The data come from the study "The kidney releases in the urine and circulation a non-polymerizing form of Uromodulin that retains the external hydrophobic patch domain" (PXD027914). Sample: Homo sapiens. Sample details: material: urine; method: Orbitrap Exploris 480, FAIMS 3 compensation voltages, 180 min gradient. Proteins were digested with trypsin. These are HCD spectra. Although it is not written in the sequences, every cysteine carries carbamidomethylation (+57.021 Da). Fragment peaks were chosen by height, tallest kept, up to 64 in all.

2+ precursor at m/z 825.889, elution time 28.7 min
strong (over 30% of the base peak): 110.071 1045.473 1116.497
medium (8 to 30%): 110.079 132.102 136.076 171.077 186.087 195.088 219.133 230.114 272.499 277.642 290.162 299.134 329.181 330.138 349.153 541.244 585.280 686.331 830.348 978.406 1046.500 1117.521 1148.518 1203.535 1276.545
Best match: GQYVHTGSSGAASTQSL (99%)
PTMs: none | Calculated monoisotopic mass: 1649.7645 Da | Share of listed intensity explained: 66% | Bonds covered: 9 of 16 | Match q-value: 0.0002 | From protein: Fructose-bisphosphate aldolase B (ALDOB, P05062) | Species: Homo sapiens | Termini: one end was not made by the enzyme | Order taken from the database: G1-Q2, V4-H5, G7-A11, T14-Q15
Fragment assignments: H immonium 110.071; y1 132.102; Y immonium 136.076; b2 186.087; y2 219.133; internal-TQ 230.114; y3-H2O 329.181; b3 349.153; b5 585.280; b6 686.331; b11 1045.473; b12 1116.497; b13 1203.535